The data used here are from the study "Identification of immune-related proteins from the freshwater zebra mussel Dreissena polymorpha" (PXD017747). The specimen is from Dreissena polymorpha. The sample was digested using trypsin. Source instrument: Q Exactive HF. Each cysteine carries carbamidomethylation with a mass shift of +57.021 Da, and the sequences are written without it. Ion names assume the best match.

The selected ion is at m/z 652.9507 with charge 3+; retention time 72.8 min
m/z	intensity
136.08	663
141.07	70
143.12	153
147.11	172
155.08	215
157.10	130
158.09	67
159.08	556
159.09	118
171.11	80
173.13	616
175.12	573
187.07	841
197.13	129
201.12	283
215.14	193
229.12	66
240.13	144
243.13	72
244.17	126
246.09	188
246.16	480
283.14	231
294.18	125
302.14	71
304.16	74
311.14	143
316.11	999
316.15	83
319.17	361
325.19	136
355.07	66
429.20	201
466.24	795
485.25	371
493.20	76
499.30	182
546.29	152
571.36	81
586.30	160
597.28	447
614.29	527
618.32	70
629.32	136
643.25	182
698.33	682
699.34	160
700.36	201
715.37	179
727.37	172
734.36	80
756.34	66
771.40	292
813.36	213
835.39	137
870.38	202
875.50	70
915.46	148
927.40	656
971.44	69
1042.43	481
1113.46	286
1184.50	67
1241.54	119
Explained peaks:
m/z 175.12: y1
m/z 319.17: y3
m/z 466.24: y4
m/z 597.28: y5
m/z 698.33: y6
m/z 813.36: y7
m/z 870.38: y8
m/z 927.40: y9
m/z 1042.43: y10
m/z 1113.46: y11
m/z 1184.50: y12
m/z 187.07: b2
m/z 316.11: b3
m/z 429.20: b4
m/z 158.09: y1-NH3
m/z 302.14: y3-NH3
m/z 159.08: a2
m/z 157.10: VG internal
m/z 215.14: EI-CO internal
m/z 243.13: EI internal
m/z 246.09: GMG internal
Sequences that fit:
* DAEIVGMGAADGGDTMFGSR (99%)
Elemental formula: C79H125N23O31S2
Monoisotopic mass: 1955.8353 Da
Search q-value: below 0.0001
Protein: Myosin motor domain-containing protein (DPMN_026642, A0A9D4RDQ0)
Location: 518-537
Protein's organism: Dreissena polymorpha
Measured neutral mass: 1955.830 Da
Order taken from the database: D1-A2, V5-G8, G18-S19